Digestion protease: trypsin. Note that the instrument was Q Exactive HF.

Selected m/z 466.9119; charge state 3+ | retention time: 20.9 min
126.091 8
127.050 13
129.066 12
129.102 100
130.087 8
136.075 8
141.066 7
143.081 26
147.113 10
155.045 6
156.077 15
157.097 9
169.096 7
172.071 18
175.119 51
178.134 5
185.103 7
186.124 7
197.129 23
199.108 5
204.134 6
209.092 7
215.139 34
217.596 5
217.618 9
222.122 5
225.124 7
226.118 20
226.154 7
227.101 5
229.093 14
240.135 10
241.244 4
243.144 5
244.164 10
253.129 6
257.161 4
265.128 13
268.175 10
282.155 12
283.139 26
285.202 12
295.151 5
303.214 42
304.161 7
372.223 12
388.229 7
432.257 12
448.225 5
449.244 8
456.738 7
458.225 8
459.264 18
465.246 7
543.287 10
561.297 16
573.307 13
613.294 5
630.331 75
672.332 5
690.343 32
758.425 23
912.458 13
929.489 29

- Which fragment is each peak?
  * 175.119 = y1 +R
* 388.229 = y3 +NV
* 459.264 = y4 +A
* 573.307 = y5 +N
* 630.331 = y6 +G
* 758.425 = y7 +K
* 929.489 = y9 +GN
* 465.246 = y9++
* 543.287 = y11++ +GV
* 143.081 = b2 +AA
* 257.161 = y2-NH3
* 613.294 = y6-NH3
* 912.458 = y9-NH3
* 456.738 = y9-NH3++
* 229.093 = internal GNG

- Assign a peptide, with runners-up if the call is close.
  1) AAGNGVGNKGNANVR | secure, 99%